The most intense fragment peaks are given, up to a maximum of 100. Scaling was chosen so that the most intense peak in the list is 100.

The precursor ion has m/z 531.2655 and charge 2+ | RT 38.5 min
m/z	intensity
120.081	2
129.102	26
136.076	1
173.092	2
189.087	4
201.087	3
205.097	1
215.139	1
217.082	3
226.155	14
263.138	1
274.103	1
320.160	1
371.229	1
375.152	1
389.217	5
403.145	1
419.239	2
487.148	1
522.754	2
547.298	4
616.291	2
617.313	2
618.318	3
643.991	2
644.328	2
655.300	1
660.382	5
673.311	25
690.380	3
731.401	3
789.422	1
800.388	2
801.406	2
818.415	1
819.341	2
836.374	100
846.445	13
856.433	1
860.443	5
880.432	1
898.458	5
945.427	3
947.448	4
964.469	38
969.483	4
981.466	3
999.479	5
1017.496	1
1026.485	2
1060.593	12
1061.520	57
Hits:
* PKYGMFRY	98%
Molecular formula: C51H72N12O11S
Theoretical neutral mass: 1060.5164 Da
Precursor error: +0.0 ppm
Share of listed intensity explained: 65%
Cleavages seen: 4 of 7
Source protein: Probable E3 ubiquitin-protein ligase HERC4 (HERC4, Q5GLZ8)
Observed mass: 1060.516 Da
Peak identities:
616.291 y4
673.311 y5
836.374 y6
964.469 y7
226.155 b2
389.217 b3
819.341 y6-NH3
947.448 y7-NH3
522.754 parent-NH3(2+)
1061.520 parent
120.081 Imm-F
136.076 Imm-Y
Probable second peptide in the scan: SEGEIQRPF, 2+, precursor 531.76. Ions: b2 217.082, y2 263.138, b3 274.103, b4 403.145, y3 419.239, y4 547.298, y5 660.382, y6 789.422, b7 800.388, y7 846.445

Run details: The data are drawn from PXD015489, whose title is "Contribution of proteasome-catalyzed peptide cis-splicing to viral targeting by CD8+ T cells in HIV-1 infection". Species sampled: Homo sapiens. Sample details: strain: C8166; material: T cell line cells; treatment: uninfected; extract: HLA class I-bound peptides (W6/32 immunoprecipitation). Prep note: protease digestion skipped. Mass spectrometer used: Orbitrap Fusion Lumos.